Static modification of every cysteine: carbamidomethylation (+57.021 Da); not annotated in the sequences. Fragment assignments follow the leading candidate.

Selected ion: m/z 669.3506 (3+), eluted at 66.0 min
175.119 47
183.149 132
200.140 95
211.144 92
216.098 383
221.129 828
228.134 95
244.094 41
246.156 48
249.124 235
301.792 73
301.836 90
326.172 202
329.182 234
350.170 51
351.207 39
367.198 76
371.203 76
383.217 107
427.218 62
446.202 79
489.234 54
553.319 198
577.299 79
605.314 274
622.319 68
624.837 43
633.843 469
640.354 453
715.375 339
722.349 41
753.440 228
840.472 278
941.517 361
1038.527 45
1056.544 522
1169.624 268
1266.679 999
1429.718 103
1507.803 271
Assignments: y1 +R 175.119; y2 +A 246.156; y3 +H 383.217; y5 +GL 553.319; y6 +S 640.354; y7 +L 753.440; y8 +S 840.472; y9 +T 941.517; y10 +D 1056.544; y11 +L 1169.624; y12 +P 1266.679; y12²⁺ 633.843; y13²⁺ +Y 715.375; b2 +TF 249.124; b3 +T 350.170; b5 +NI 577.299; y10-H2O 1038.527; y12-H2O²⁺ 624.837; b4-H2O 446.202; b6-H2O 722.349; a2 221.129; internal PL-CO 183.149; internal NI-CO 200.140; internal PL 211.144; internal TN 216.098; internal NI 228.134; internal PLD 326.172; internal TNI 329.182; internal PLDT 427.218; internal YPLD 489.234
Putative peptide: TFTNIYPLDTSLSGLHAR
Estimated probability: 99%
Could also be: n/a
Modifications: none
Monoisotopic mass: 2005.0269 Da
Precursor mass error: +1.5 ppm
Matched intensity: 86%
Bond coverage: 14 of 17
Source protein: Glutathione synthetase (SMACR_05364, A0A8S8ZJJ5)
Protein's organism: Sordaria macrospora
Observed mass: 2005.030 Da
Order not shown by the fragments: T1-F2, N4-I5, G14-L15

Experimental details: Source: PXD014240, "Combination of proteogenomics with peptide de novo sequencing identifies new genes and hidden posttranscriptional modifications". The analysed material came from Sordaria macrospora. Sample details: strain: R19027 (wild type); genotype: wild type; genome: PRJNA391581; material: mycelium; time: 7 days; medium: BMM liquid medium; method: trypsin digestion, pH 8. The protein sample was treated with trypsin for digestion.